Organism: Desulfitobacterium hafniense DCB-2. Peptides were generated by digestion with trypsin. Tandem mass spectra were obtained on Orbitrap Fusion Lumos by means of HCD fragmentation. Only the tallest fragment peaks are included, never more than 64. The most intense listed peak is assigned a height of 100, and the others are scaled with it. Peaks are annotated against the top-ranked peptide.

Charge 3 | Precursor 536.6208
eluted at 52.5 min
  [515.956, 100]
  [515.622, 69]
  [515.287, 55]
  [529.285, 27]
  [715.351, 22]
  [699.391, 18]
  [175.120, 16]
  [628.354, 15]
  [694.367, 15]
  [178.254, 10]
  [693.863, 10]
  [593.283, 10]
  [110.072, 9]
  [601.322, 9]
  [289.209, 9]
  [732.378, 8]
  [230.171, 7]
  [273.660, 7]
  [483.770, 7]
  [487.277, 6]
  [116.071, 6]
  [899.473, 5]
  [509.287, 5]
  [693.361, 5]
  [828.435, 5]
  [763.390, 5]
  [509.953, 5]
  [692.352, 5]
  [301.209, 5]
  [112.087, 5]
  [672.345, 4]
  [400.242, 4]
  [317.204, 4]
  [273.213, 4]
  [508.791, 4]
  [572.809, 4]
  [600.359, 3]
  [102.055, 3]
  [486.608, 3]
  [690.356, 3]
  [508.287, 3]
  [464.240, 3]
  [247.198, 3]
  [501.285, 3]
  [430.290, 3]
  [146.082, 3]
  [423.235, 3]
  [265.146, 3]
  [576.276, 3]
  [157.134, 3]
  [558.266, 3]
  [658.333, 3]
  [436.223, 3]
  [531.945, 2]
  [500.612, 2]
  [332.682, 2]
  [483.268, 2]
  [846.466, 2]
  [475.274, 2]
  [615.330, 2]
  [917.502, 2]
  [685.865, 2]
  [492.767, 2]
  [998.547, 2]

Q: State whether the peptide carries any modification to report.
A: Yes, a TMT 6/10/11-plex tag on the N-terminus and oxidation on M2.

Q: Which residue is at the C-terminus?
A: That is arginine (R).

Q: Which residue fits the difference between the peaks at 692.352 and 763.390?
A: Taking the difference yields 71.038, in agreement with alanine (A), residue mass 71.037.

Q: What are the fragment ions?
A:
- precursor-CH4SO+++ 2nd isotope, 515.956
- precursor-CH4SO+++ isotope, 515.622
- precursor-CH4SO+++, 515.287
- y4-NH3, 529.285
- y6-NH3, 715.351
- b5-CH4SO, 699.391
- y1, 175.120
- b4-CH4SO, 628.354
- b3, 593.283
- a1, 289.209
- y6, 732.378
- tag ion, 230.171
- y4++, 273.660
- y8-NH3, 899.473
- y7-NH3, 828.435
- b5, 763.390
- b4, 692.352
- imm R-NH3, 112.087
- b2-CH4SO, 400.242
- b1, 317.204
- y9++ isotope, 508.791
- y10++, 572.809
- imm E, 102.055
- y9++, 508.287
- b2, 464.240
- y7++, 423.235
- y4-NH3++, 265.146
- y5-NH3, 658.333
- y9-NH3, 998.547

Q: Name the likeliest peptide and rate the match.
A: [TMT6plex]-SM[Oxidation]EVAIGETNRR, probability 99%

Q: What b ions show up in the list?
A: b1, b2, b3, b4 and b5.